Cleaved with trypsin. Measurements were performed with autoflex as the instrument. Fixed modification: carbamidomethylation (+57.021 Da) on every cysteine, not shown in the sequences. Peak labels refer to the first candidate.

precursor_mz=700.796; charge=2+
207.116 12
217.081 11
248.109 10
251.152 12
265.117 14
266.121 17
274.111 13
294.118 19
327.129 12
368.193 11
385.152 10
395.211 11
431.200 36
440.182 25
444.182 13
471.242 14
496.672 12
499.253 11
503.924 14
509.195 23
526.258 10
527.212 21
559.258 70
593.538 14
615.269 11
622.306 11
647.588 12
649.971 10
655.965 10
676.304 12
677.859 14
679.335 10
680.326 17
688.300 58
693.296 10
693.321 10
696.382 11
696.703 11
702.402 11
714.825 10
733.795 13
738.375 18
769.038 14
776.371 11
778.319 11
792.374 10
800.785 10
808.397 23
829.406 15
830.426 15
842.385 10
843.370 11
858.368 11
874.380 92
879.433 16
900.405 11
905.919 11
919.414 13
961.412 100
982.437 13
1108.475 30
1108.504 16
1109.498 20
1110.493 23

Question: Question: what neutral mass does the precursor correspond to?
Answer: The expression (m/z − 1.00728) × 2 evaluates to 1399.577 Da.

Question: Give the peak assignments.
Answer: a(2) at 265.117 | y(2)-18 at 266.121 | y(3) at 431.200 | b(3) at 440.182 | int WEGA at 444.182 | b(4)-18 at 509.195 | b(4) at 527.212 | y(5) at 559.258 | y(6) at 688.300 | y(7) at 874.380 | y(8) at 961.412 | y(9) at 1108.475

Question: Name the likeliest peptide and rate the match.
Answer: EYFSWEGAFQH, 99%

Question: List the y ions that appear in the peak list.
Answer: y3, y5, y6, y7, y8 and y9.

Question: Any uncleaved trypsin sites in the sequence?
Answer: Zero missed sites.